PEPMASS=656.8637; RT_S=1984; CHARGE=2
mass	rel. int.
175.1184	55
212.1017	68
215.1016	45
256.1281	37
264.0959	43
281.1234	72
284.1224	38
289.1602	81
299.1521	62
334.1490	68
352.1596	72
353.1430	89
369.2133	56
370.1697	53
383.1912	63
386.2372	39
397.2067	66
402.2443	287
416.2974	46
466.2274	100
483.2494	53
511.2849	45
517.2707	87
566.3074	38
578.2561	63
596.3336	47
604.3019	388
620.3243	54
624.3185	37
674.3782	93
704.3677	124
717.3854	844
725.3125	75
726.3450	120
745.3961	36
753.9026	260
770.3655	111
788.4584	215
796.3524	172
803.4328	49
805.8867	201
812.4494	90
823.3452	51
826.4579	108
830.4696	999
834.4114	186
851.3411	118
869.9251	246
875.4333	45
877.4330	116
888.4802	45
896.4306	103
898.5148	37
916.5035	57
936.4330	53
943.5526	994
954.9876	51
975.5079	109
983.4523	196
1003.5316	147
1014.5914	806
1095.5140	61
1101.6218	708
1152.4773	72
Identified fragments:
mz,ion
175.1184,y1 +R
402.2443,y4 +VGA
517.2707,y5 +D
604.3019,y6 +S
717.3854,y7 +L
830.4696,y8 +L
943.5526,y9 +L
1014.5914,y10 +A
1101.6218,y11 +S
212.1017,b2 +NP
370.1697,b4 +SA
483.2494,b5 +L
596.3336,b6 +L
281.1234,b3-H2O
352.1596,b4-H2O
353.1430,b4-NH3
466.2274,b5-NH3
215.1016,int. DV
256.1281,int. PSA
369.2133,int. PSAL
Interpretation: NPSALLLSDVGAR
Probability correct: 99%
PTMs: none
Chemical formula: C56H97N17O19
Monoisotopic mass: 1311.7147 Da
Precursor error: -1.4 ppm
Bonds covered: 9 of 12
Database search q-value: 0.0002
Observed mass: 1311.713 Da

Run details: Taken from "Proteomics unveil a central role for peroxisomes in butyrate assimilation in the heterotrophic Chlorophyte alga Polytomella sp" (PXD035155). Species sampled: Polytomella sp. SAG 198.80. Sample conditions: strain: SAG 198.80; material: cells; medium: HBP medium with butyrate (1 gC/L); time: exponential growth phase. Peptides were generated by digestion with trypsin. Instrument | Q Exactive HF.